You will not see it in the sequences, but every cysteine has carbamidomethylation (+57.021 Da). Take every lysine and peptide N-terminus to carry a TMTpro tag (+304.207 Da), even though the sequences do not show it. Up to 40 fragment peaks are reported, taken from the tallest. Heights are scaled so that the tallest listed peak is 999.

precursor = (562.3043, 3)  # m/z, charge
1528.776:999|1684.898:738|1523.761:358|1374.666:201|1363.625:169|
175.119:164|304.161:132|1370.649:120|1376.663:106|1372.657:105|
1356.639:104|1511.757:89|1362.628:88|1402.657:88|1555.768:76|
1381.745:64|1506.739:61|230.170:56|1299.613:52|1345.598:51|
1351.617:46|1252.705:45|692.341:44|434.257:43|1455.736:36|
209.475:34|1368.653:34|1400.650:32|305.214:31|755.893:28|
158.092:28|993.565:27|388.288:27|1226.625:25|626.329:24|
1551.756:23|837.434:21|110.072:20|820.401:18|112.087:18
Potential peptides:
  EEEQKEER	90%
Modifications: only the fixed ones
Molecular formula: C58[13C]14H119N15[15N]4O26
Theoretical neutral mass: 1683.8925 Da
Intensity explained: 32%
Bond coverage: 6 of 7
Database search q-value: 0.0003
Taxon: Python bivittatus
Order not shown by the fragments: none
Peak labels:
y1 175.12
y2 304.16
y5 993.57
y7 2+ 626.33
b1 434.26
b3 692.34
b4 820.40
b5 1252.71
b6 1381.75
b7 2+ 755.89
y1-NH3 158.09
p 1684.90
immonium R-NH3 112.09
tag ion 305.21

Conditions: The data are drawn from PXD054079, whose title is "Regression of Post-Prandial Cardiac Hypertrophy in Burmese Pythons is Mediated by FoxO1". The sample was taken from Python bivittatus. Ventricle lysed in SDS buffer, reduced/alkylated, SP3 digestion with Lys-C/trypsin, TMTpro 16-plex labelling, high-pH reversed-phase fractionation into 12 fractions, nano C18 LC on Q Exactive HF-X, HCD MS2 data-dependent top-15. Recorded for this sample: material: heart ventricle tissue; mixed: pooled feeding timepoints (TMT multiplex). Peptides were generated by digestion with trypsin. Spectrometer: Q Exactive HF-X. Multiply charged fragments may be listed at their singly charged m/z, since the data were charge-deconvoluted.